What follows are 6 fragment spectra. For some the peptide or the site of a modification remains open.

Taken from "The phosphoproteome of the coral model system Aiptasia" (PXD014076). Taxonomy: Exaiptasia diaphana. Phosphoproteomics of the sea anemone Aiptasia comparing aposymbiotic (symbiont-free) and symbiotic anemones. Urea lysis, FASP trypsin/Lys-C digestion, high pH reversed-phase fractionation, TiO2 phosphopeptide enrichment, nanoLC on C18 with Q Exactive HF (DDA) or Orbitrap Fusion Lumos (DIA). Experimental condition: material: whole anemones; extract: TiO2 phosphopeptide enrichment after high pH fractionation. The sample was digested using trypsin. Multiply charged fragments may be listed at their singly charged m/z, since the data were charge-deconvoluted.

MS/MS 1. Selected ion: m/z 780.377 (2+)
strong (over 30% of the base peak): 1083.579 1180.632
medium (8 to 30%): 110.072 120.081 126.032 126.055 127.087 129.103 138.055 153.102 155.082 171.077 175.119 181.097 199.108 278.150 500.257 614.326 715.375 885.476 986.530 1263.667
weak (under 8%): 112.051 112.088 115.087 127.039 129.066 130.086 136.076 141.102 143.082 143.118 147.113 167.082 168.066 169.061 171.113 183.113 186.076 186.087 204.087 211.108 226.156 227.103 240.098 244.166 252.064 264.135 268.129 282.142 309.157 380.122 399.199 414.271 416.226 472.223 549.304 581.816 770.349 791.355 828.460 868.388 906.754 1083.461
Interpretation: TPT[Phospho]PPTGLTPTPGSR
Confidence in the match: 0.90
Lower-ranked matches: T[Phospho]PTPPTGLTPTPGSR [0.05]
PTMs: phosphorylation on T3
Share of listed intensity explained: 58%
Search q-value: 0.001
Residues whose order the peaks leave open: T1-P2, P10-T11, P12-S14
Peak identities, taking the likeliest candidate: 112.088 (imm(R-NH3)), 127.087 (internal PG-CO), 155.082 (internal PG), 171.113 (a2+), 175.119 (y1+), 181.097 (b2-H2O+), 199.108 (b2+), 282.142 (b3-H3PO4+), 380.122 (b3+), 399.199 (y4-NH3+), 416.226 (y4+), 581.816 (y12-H2O++), 614.326 (y6+), 715.375 (y7+), 828.460 (y8+), 885.476 (y9+), 986.530 (y10+), 1083.579 (y11+), 1180.632 (y12+), 1263.667 (y13-H3PO4+)

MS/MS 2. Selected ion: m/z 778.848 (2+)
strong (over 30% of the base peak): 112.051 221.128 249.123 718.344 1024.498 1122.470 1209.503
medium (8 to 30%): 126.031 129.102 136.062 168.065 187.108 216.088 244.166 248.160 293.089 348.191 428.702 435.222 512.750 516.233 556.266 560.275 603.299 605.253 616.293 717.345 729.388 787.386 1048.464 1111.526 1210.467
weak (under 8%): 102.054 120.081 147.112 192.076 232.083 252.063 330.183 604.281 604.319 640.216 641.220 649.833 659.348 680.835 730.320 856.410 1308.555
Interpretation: TFVSPAS[Phospho]PSPEETK
Confidence in the match: 0.98
PTMs: phosphorylation on S7
Share of listed intensity explained: 59%
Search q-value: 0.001
Residues whose order the peaks leave open: T1-F2, P5-S7, P8-E12
Peak identities: 102.054 (imm(E)), 120.081 (imm(F)), 129.102 (y1-H2O+), 147.112 (y1+), 187.108 (internal VS), 221.128 (a2+), 248.160 (y2+), 249.123 (b2+), 330.183 (b3-H2O+), 348.191 (b3+), 428.702 (y8-H3PO4++), 435.222 (b4+), 512.750 (y10-H3PO4++), 556.266 (y11-H3PO4++), 605.253 (y11++), 787.386 (y7+), 856.410 (b9-H3PO4+), 1024.498 (y10-H3PO4+), 1111.526 (y11-H3PO4+), 1122.470 (y10+), 1209.503 (y11+)

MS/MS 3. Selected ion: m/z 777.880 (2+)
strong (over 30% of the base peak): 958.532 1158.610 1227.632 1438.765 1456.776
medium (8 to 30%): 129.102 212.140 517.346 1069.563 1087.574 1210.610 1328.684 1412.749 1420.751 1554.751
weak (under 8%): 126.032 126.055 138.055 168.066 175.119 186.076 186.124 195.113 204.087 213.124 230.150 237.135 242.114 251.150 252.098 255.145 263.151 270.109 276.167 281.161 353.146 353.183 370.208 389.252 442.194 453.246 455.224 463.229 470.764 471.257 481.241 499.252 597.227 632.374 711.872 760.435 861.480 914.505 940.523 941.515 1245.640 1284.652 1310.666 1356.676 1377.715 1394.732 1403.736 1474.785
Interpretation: KTS[Phospho]AEPTQDKLTR
Confidence in the match: 0.85
Lower-ranked matches: KT[Phospho]SAEPTQDKLTR [0.10]
PTMs: phosphorylation on S3
Share of listed intensity explained: 59%
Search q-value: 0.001
Residues whose order the peaks leave open: K1-T2
Peak identities, taking the likeliest candidate: 175.119 (y1+), 212.140 (b2-H2O+), 213.124 (b2-NH3+), 230.150 (b2+), 276.167 (y2+), 370.208 (b4-H3PO4+), 389.252 (y3+), 442.194 (internal PTQD), 470.764 (y8-H2O++), 471.257 (y8-NH3++), 499.252 (b5-H3PO4+), 517.346 (y4+), 597.227 (b5+), 632.374 (y5+), 760.435 (y6+), 861.480 (y7+), 940.523 (y8-H2O+), 941.515 (y8-H2O+ isotope), 958.532 (y8+), 1069.563 (y9-H2O+), 1087.574 (y9+), 1158.610 (y10+), 1227.632 (y11-H3PO4+), 1328.684 (y12-H3PO4+), 1554.751 (prec+)

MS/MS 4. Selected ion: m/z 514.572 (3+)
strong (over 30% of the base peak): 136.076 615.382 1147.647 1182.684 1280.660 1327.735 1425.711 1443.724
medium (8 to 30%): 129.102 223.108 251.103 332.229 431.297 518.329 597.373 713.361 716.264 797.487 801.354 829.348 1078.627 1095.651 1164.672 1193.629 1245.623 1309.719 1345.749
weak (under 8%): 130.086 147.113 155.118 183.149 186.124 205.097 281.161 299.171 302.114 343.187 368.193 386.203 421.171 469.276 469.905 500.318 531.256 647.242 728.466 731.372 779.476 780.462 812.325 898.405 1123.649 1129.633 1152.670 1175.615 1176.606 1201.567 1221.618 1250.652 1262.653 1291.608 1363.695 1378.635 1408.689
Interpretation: YSS[Phospho]TKS[Phospho]LPSVGKK
Confidence in the match: 0.75
Lower-ranked matches: YSST[Phospho]KS[Phospho]LPSVGKK [0.20]
Peak identities, taking the likeliest candidate: 129.102 (y1-H2O+), 130.086 (y1-NH3+), 136.076 (imm(Y)), 147.113 (y1+), 186.124 (internal GK), 223.108 (a2+), 251.103 (b2+), 332.229 (y3+), 421.171 (b4-H3PO4+), 431.297 (y4+), 469.276 (internal PSVGK), 500.318 (y5-H2O+), 518.329 (y5+), 597.373 (y6-H2O+), 615.382 (y6+), 647.242 (b5+), 716.264 (b6-H3PO4+), 728.466 (y7+), 797.487 (y8-H3PO4+), 829.348 (b7-H3PO4+), 1193.629 (y11-H3PO4+), 1280.660 (y12-H3PO4+), 1291.608 (y11+), 1378.635 (y12+)

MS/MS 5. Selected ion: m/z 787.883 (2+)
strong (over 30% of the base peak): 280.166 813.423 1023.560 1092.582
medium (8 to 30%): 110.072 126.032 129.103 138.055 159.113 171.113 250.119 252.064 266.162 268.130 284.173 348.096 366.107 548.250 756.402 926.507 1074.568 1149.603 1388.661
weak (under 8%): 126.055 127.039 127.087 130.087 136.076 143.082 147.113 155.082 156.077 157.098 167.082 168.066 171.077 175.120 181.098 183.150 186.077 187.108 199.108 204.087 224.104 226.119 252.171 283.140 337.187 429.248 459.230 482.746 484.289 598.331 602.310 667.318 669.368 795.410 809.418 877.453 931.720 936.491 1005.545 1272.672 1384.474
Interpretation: SVPTS[Phospho]PLGSANSLHK
Confidence in the match: 0.95
PTMs: phosphorylation on S5
Share of listed intensity explained: 61%
Residues whose order the peaks leave open: S1-V2, P3-S5, S12-L13
Peak identities: 110.072 (imm(H)), 129.103 (y1-H2O+), 130.087 (y1-NH3+), 147.113 (y1+), 159.113 (a2+), 171.113 (internal LG), 181.098 (internal PT-H2O), 187.108 (b2+), 199.108 (internal PT), 266.162 (y2-H2O+), 284.173 (y2+), 348.096 (internal PTS[Phospho]-H2O), 366.107 (internal PTS[Phospho]), 484.289 (y4+), 598.331 (y5+), 669.368 (y6+), 756.402 (y7+), 795.410 (y8-H2O+), 813.423 (y8+), 926.507 (y9+), 1005.545 (y10-H2O+), 1023.560 (y10+), 1092.582 (y11-H3PO4+), 1388.661 (y13+)

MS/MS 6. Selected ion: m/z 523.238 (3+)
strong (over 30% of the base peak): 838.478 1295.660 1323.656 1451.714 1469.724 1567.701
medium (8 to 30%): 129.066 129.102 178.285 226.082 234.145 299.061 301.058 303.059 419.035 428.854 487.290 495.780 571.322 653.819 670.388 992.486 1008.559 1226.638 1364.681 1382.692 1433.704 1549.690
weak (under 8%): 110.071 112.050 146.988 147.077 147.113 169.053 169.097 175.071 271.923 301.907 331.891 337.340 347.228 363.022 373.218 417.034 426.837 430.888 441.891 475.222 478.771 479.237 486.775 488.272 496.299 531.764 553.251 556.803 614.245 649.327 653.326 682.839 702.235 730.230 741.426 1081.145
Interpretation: SSS[Phospho]NHHPAVSHLSK
Confidence in the match: 0.80
Lower-ranked matches: S[Phospho]SSNHHPAVSHLSK [0.10]; SS[Phospho]SNHHPAVSHLSK [0.05]
Peak identities, taking the likeliest candidate: 110.071 (imm(H)), 129.102 (y1-H2O+), 147.077 (a2+), 147.113 (y1+), 175.071 (b2+), 234.145 (y2+), 347.228 (y3+), 488.272 (y9++), 556.803 (y10++), 571.322 (y5+), 670.388 (y6+), 702.235 (a6+), 730.230 (b6+), 741.426 (y7+), 838.478 (y8+), 1226.638 (y11+), 1295.660 (y12-H3PO4+), 1382.692 (y13-H3PO4+), 1567.701 (prec+)